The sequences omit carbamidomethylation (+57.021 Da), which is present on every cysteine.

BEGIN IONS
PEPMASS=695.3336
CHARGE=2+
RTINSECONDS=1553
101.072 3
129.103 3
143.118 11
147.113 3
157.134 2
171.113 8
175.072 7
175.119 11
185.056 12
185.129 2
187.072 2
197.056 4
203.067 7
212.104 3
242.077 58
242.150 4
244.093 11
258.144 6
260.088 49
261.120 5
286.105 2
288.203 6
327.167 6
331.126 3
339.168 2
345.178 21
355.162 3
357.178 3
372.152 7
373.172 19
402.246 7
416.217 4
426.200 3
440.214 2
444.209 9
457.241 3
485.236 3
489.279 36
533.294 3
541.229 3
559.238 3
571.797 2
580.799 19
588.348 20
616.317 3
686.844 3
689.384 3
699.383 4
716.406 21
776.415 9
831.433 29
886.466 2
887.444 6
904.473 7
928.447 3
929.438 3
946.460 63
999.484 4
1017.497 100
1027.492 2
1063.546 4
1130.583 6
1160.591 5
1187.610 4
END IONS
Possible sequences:
* DSGLADDQVSNIR (prob. 0.99)
Matched intensity: 82% | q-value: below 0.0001 | Source protein: 3-oxoacyl-[acyl-carrier-protein] synthase 1 (fabB, A0A6L9JP37) | Species: Photorhabdus laumondii
Fragment matches: y9 (1017.497), y8 (946.460), b3-H2O (242.077), b3 (260.088), y4 (489.279), y7 (831.433), y6 (716.406), a4 (345.178), y5 (588.348), b4 (373.172), b2-H2O (185.056), y1 (175.119), internal GL-CO (143.118), b5 (444.209), internal GL (171.113), b2 (203.067), y3 (402.246), a2 (175.072), y2 (288.203), internal SGL (258.144), y10 (1130.583), y11 (1187.610), y6-NH3 (699.383), y7(2+) (416.217), y9-H2O (999.484), internal GLA (242.150), b5-H2O (426.200), internal GLAD (357.178), imm(Q) (101.072), b4-H2O (355.162), y8-NH3 (929.438), b6 (559.238), b6-H2O (541.229), y8-H2O (928.447), internal LA (185.129), internal LA-CO (157.134), internal AD (187.072)
Another precursor seems to contribute: AGDQIQSGVDASIK/2 at m/z 694.85, with y1 (147.113), b3 (244.093), b4 (372.152), b5 (485.236), y5 (533.294), y7 (689.384), y8 (776.415), y9 (904.473)

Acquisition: The sample was prepared from Photorhabdus laumondii. The enzyme used for digestion was trypsin. Acquired on Q Exactive.